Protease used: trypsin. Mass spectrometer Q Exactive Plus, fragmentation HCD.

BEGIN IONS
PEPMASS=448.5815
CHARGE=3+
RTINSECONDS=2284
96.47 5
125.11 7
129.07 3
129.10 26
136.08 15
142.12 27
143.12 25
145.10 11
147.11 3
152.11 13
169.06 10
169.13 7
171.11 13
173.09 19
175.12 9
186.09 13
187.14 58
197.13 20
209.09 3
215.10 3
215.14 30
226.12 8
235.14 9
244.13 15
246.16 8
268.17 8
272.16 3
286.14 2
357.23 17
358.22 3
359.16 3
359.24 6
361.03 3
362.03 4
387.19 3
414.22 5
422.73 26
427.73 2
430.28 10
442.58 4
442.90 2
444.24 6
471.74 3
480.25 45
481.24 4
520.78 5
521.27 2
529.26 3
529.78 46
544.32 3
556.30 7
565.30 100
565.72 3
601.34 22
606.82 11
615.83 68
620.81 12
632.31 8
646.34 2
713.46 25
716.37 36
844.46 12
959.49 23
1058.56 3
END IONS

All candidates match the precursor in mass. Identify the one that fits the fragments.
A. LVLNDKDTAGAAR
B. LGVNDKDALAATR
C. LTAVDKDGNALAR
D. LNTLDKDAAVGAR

C; LTAVDKDGNALAR.

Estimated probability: 99%
Fragment assignments:
mz,ion
175.12,y1
246.16,y2
359.24,y3
430.28,y4
544.32,y5
601.34,y6
716.37,y7
844.46,y8
422.73,y8(2+)
959.49,y9
480.25,y9(2+)
1058.56,y10
529.78,y10(2+)
565.30,y11(2+)
615.83,y12(2+)
215.14,b2
414.22,y8-NH3(2+)
471.74,y9-NH3(2+)
520.78,y10-H2O(2+)
521.27,y10-NH3(2+)
556.30,y11-H2O(2+)
606.82,y12-H2O(2+)
197.13,b2-H2O
268.17,b3-H2O
187.14,a2
442.58,prec-H2O(3+)
442.90,prec-NH3(3+)
143.12,AV-CO internal
145.10,TA-CO internal
171.11,AV internal
173.09,TA internal
186.09,NA internal
215.10,VD internal
244.13,DK internal
272.16,TAV internal
286.14,AVD internal
359.16,DKD internal
387.19,TAVD internal